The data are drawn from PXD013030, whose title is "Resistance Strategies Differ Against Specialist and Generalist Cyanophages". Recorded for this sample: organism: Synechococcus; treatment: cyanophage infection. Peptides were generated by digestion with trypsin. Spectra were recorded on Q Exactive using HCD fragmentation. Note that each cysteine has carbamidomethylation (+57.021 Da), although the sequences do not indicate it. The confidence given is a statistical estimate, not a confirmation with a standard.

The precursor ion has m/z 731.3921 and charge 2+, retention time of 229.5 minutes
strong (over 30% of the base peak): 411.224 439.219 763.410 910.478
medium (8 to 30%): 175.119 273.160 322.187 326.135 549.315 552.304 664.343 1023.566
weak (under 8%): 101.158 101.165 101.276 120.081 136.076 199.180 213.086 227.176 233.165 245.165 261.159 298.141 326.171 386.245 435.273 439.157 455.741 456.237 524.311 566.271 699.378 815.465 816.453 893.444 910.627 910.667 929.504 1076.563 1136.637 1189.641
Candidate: (pyro)-QDVLLFVDNIFR [99%]
Chemical formula: C69H104N16O19
Monoisotopic mass: 1460.7664 Da
Precursor mass error: +2.2 ppm
Backbone bonds with an ion: 9 of 11
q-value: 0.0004
Order not fixed by the main ion series: Q1-V3
Peak annotations:
ion	m/z
imm. F	120.081
y_1	175.119
internal-LL-CO	199.180
internal-LL	227.176
internal-LF-CO	233.165
internal-LF	261.159
a_3	298.141
y_2	322.187
b_3	326.135
a_4	411.224
y_3	435.273
b_4	439.219
y_7²⁺	455.741
a_5	524.311
y_4	549.315
b_5	552.304
y_5	664.343
b_6	699.378
y_6	763.410
y_7-NH3	893.444
y_7	910.478
y_8	1023.566
y_9	1136.637